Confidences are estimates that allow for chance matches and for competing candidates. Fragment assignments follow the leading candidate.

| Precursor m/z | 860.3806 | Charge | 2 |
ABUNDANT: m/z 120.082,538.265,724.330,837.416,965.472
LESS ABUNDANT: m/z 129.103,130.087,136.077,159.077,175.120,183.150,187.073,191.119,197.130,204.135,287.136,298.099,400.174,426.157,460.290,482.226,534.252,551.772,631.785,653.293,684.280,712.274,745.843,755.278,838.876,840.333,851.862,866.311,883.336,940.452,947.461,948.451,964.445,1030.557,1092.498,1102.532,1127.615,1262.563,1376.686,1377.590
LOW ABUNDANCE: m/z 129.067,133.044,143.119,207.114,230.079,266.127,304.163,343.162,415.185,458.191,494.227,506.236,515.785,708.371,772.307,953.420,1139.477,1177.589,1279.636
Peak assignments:
304.163  y2 +RE
538.265  y4 +SF
653.293  y5 +D
724.330  y6 +A
837.416  y7 +L
965.472  y8 +Q
1102.532  y9 +H
551.772  y9 2+
1262.563  y10 +C(cam)
631.785  y10 2+
1377.590  y11 +D
745.843  y12 2+ +L
230.079  b2 +(carb)-GE
343.162  b3 +L
458.191  b4 +D
755.278  b6 +C(cam)H
883.336  b7 +Q
287.136  y2-NH3
947.461  y8-H2O
948.451  y8-NH3
866.311  b7-NH3
851.862  p-NH3 2+
159.077  internal AD-CO
187.073  internal AD
266.127  internal HQ
298.099  internal C(cam)H
426.157  internal C(cam)HQ
506.236  internal DSFR
120.082  F immonium
133.044  C(cam) immonium
Candidates, best first:
1. (carb)-GELDC(cam)HQLADSFRE (strong)
Molecular formula: C70H106N22O27S; Error: +8.6 ppm; Explained intensity: 64%; Backbone bonds with an ion: 10 of 13; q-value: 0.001; Protein match: Insulin-like growth factor-binding protein 4 (IGFBP4, P22692); Residues: 245-258; Precursor neutral mass: 1718.747 Da

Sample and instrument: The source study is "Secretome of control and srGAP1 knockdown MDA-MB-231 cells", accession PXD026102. This sample is of Homo sapiens origin. The study asks how knockdown of the Rho GTPase-activating protein srGAP1 changes the proteins secreted by MDA-MB-231 breast cancer cells, in relation to metastasis. Conditioned media from control and srGAP1 shRNA knockdown cells were compared by label-free proteomics, with three biological replicates each measured in technical duplicate. Recorded for this sample: strain: MDA-MB-231; material: conditioned medium (secretome); health: breast cancer; time: 48 h conditioning. Proteins were cut into peptides with trypsin. Which instrument? Q Exactive HF.